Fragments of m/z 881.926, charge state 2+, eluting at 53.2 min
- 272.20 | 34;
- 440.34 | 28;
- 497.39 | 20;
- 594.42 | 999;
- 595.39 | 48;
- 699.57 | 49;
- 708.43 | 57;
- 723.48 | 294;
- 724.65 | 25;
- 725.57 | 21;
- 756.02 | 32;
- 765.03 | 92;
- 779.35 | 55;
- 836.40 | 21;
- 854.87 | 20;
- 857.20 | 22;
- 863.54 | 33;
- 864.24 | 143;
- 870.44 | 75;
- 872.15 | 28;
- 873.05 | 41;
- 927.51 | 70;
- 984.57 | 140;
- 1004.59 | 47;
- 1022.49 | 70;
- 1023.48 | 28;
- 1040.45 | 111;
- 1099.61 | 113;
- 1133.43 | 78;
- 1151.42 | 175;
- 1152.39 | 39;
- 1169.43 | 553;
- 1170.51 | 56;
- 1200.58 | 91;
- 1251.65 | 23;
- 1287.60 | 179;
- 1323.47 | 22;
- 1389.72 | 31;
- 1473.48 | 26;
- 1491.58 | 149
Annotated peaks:
- y2, 272.20
- y4, 440.34
- y5, 497.39
- y6, 594.42
- y6 iso1, 595.39
- y14(2+), 708.43
- y7, 723.48
- y7 iso1, 724.65
- y15-18(2+), 756.02
- y15(2+), 765.03
- b7, 779.35
- b8, 836.40
- y8, 870.44
- precursor-18(2+), 873.05
- y9, 927.51
- y10, 984.57
- b10-18, 1022.49
- b10, 1040.45
- y11, 1099.61
- b11-18, 1151.42
- b11-18 iso1, 1152.39
- b11, 1169.43
- b11 iso1, 1170.51
- y12, 1200.58
- y13, 1287.60
- b13, 1323.47
- b15, 1491.58
Call: SFLQSTDGGFEPGPAPR
Certainty: 99%
Modifications: none
Elemental formula: C78H115N21O26
Calculated mass: 1761.8322 Da
Intensity explained: 87%
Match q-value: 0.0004

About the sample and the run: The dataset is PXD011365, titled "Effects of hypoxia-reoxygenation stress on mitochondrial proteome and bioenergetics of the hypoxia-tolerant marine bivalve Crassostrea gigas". Biological source: Magallana gigas. Sample conditions: material: gill mitochondria. Enzymatic digestion was performed using trypsin. Ion dissociation was performed by CID. The fragment scans are low resolution (about ±0.5 m/z).